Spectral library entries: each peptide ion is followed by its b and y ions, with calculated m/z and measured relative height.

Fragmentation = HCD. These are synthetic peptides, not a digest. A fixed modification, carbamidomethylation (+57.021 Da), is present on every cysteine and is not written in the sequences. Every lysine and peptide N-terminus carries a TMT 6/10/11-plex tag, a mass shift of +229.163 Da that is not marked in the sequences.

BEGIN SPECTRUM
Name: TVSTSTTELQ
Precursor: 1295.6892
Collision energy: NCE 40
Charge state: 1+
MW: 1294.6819
m/z  int (%)  Ion
147.08  6  y1
260.16  4  y2
331.22  100  b1
430.29  51  b2
517.32  46  b3
618.37  21  b4
705.40  18  b5
806.45  9  b6
907.49  5  b7
1036.54  3  b8
END SPECTRUM

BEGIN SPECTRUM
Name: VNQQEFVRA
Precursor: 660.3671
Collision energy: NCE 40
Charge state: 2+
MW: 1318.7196
m/z  int (%)  Ion
246.16  26  y2
311.17  1  y5++
329.24  87  b1
345.22  17  y3
443.28  62  b2
492.29  51  y4
571.34  61  b3
615.84  9  b8++
621.34  11  y5
699.40  55  b4
749.39  11  y6
828.44  100  b5
877.45  11  y7
975.51  33  b6
991.50  39  y8
1074.58  12  b7
END SPECTRUM

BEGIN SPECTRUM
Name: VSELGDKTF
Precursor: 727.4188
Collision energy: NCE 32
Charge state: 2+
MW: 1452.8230
m/z  int (%)  Ion
166.09  2  y1
329.24  45  b1
416.27  15  b2
545.31  43  b3
594.36  32  b7++
624.39  97  y3
644.88  34  b8++
658.40  24  b4
715.42  11  b5
739.42  8  y4
796.44  40  y5
830.45  100  b6
909.52  32  y6
1038.57  12  y7
1125.60  74  y8
END SPECTRUM

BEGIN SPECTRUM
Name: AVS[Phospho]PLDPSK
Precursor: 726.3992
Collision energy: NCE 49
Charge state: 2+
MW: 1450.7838
m/z  int (%)  Ion
301.21  100  b1
376.28  39  y1
400.28  27  b2
463.31  17  y2
560.36  65  y3
675.39  3  y4
885.52  2  y6
END SPECTRUM

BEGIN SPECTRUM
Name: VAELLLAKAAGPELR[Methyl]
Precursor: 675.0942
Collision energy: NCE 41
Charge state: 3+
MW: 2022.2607
m/z  int (%)  Ion
189.13  100  y1
302.22  70  y2
329.24  64  b1
400.28  37  b2
528.31  18  y4
529.32  91  b3
542.84  12  y8++
578.36  23  y9++
585.34  27  y5
634.90  20  y10++
642.40  75  b4
648.94  46  b8++
656.37  33  y6
684.45  28  b9++
691.44  13  y11++
719.97  23  b10++
727.41  36  y7
747.98  15  y12++
748.48  47  b11++
755.49  66  b5
812.50  7  y13++
848.02  31  y14++
861.53  28  b13++
868.57  28  b6
939.61  21  b7
1084.67  11  y8
1155.70  17  y9
1268.79  14  y10
1381.87  6  y11
END SPECTRUM

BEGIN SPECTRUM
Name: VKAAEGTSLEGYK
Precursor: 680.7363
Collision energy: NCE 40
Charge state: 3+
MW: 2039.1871
m/z  int (%)  Ion
270.17  2  y2++
329.24  22  b1
343.75  20  b2++
376.28  64  y1
379.27  23  b3++
414.79  30  b4++
479.31  50  b5++
507.82  43  b6++
539.34  25  y2
558.34  53  b7++
596.36  100  y3
601.86  66  b8++
658.40  15  b9++
686.50  13  b2
722.92  18  b10++
725.40  62  y4
751.43  13  b11++
757.53  11  b3
828.57  9  b4
832.97  2  b12++
838.49  21  y5
856.49  12  y12++
925.52  24  y6
957.61  13  b5
1014.63  9  b6
1026.57  7  y7
1083.59  17  y8
1115.68  9  b7
1202.71  10  b8
1212.63  8  y9
1283.67  7  y10
1315.80  4  b9
1354.71  7  y11
1444.84  4  b10
1501.86  4  b11
1711.96  2  y12
END SPECTRUM

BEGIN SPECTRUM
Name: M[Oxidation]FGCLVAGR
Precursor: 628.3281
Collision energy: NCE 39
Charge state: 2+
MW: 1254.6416
m/z  int (%)  Ion
175.12  100  y1
232.14  19  y2
303.18  26  y3
377.21  17  b1
402.25  16  y4
515.33  19  y5
524.27  7  b2
581.30  10  b3
675.36  12  y6
732.38  39  y7
741.33  22  b4
854.41  18  b5
879.45  72  y8
953.48  6  b6
END SPECTRUM

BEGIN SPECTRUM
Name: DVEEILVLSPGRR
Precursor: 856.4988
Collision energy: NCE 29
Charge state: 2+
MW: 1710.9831
m/z  int (%)  Ion
175.12  100  y1
331.22  4  y2
345.20  31  b1
444.27  11  b2
485.29  7  y4
572.33  7  y5
573.31  20  b3
684.40  54  y12++
685.41  31  y6
702.35  33  b4
769.44  30  b12++
784.48  9  y7
815.43  30  b5
897.56  9  y8
928.52  39  b6
1010.65  8  y9
1027.59  34  b7
1139.69  9  y10
1140.67  19  b8
1227.70  10  b9
1268.73  4  y11
1367.80  8  y12
1381.78  4  b11
1537.88  39  b12
END SPECTRUM

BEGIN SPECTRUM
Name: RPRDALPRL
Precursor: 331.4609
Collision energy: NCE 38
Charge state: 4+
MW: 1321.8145
m/z  int (%)  Ion
132.10  2  y1
193.13  3  y3++
193.64  8  b1++
213.81  11  b3+++
242.17  1  b2++
252.16  100  b4+++
275.83  11  b5+++
288.20  7  y2
313.53  4  b6+++
320.22  4  b3++
377.73  8  b4++
385.26  48  y3
413.25  15  b5++
469.28  5  y8++
469.79  6  b6++
483.32  2  b2
498.34  3  y4
518.32  2  b7++
569.38  7  y5
684.40  1  y6
END SPECTRUM

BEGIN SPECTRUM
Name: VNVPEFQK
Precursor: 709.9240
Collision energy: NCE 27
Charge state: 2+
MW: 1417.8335
m/z  int (%)  Ion
329.24  52  b1
376.28  20  y1
439.25  5  y5++
443.28  37  b2
504.33  11  y2
542.35  100  b3
639.40  1  b4
651.40  19  y3
768.45  14  b5
780.45  3  y4
877.50  99  y5
915.51  4  b6
976.57  8  y6
1043.57  5  b7
1090.61  25  y7
END SPECTRUM

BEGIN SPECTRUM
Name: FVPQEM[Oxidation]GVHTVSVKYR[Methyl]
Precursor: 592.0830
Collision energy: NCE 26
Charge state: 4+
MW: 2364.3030
m/z  int (%)  Ion
189.13  7  y1
377.24  4  b1
411.58  22  y8+++
444.60  4  y9+++
463.61  7  y10+++
476.31  47  b2
497.82  10  y6++
512.62  50  y11+++
548.34  33  y7++
555.64  9  y12+++
616.87  100  y8++
630.67  24  y14+++
635.83  15  b9++
672.04  5  b14+++
694.91  40  y10++
701.42  16  b4
726.40  8  b15+++
768.43  19  y11++
830.46  17  b5
832.95  17  y12++
1133.59  4  b8
END SPECTRUM

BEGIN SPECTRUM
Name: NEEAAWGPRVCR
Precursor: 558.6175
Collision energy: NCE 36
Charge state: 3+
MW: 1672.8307
m/z  int (%)  Ion
175.12  36  y1
335.15  6  y2
372.70  9  y6++
434.22  12  y3
465.74  9  y7++
473.26  24  b2
501.26  3  y8++
536.78  39  y9++
601.30  21  y10++
602.30  55  b3
620.82  9  b9++
665.82  12  y11++
670.35  39  b10++
673.34  70  b4
744.37  100  b5
750.37  27  b11++
930.47  9  y7
987.47  9  b7
END SPECTRUM